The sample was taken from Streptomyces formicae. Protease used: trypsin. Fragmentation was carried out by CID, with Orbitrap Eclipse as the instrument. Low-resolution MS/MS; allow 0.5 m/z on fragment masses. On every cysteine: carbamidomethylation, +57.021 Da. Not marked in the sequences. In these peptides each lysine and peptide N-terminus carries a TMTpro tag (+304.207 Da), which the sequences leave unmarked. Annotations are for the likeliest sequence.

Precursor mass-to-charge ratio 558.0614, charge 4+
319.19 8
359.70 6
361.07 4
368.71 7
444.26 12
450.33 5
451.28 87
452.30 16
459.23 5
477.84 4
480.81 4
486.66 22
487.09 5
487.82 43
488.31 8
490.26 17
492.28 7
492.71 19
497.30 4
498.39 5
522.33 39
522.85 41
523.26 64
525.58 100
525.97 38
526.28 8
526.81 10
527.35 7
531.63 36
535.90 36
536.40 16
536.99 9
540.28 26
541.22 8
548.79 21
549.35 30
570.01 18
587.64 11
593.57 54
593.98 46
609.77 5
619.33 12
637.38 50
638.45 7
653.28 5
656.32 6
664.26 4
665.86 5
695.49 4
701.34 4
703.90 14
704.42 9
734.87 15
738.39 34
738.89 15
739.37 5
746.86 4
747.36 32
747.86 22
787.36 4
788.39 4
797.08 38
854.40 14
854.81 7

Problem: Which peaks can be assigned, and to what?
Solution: 451.28 y1 +K, 522.33 y2 +A, 637.38 y3 +D, 319.19 y3^2+, 609.77 b8^2+, 703.90 b10^2+ +ST, 747.36 b11^2+ +S, 797.08 b12^2+ +V, 854.40 b13^2+ +D, 619.33 y3-H2O, 452.30 y1 iso1, 638.45 y3 iso1

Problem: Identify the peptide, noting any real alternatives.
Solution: {"ERLDALTDSTSVDAK": "confident"}